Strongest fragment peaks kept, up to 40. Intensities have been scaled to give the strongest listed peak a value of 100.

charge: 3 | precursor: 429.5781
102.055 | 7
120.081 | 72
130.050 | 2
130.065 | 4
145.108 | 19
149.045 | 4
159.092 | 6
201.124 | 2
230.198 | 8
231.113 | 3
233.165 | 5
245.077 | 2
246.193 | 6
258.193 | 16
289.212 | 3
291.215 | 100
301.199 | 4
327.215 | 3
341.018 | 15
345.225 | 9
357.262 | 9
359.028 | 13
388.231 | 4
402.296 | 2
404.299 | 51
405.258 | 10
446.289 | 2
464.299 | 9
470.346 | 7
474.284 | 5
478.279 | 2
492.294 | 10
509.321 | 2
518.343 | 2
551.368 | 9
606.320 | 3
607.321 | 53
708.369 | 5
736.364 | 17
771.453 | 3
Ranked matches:
- [+144.1021]-ISFDEFIK[+144.1021], probability 99%
PTMs: an iTRAQ 4-plex tag on the N-terminus and an iTRAQ 4-plex tag on K8
Precursor error: -2.9 ppm
Intensity explained: 78%
Protein match: Plastin-2 (Lcp1, Q61233)
Residues: 69-76
Interpreted peaks:
291.215 → y1
404.299 → y2
551.368 → y3
258.193 → b1
345.225 → b2
492.294 → b3
607.321 → b4
736.364 → b5
327.215 → b2-H2O
474.284 → b3-H2O
230.198 → a1
464.299 → a3
708.369 → a5
245.077 → internal DE
102.055 → immonium E
120.081 → immonium F
145.108 → tag ion

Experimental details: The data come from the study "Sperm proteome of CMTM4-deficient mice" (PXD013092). Derived from Mus musculus. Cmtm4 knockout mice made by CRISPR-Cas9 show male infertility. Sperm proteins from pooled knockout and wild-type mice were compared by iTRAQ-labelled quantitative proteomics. The sample: material: sperm; itraq mix: Cmtm4 knockout and wild type. Digestion: trypsin. Instrument = Q Exactive.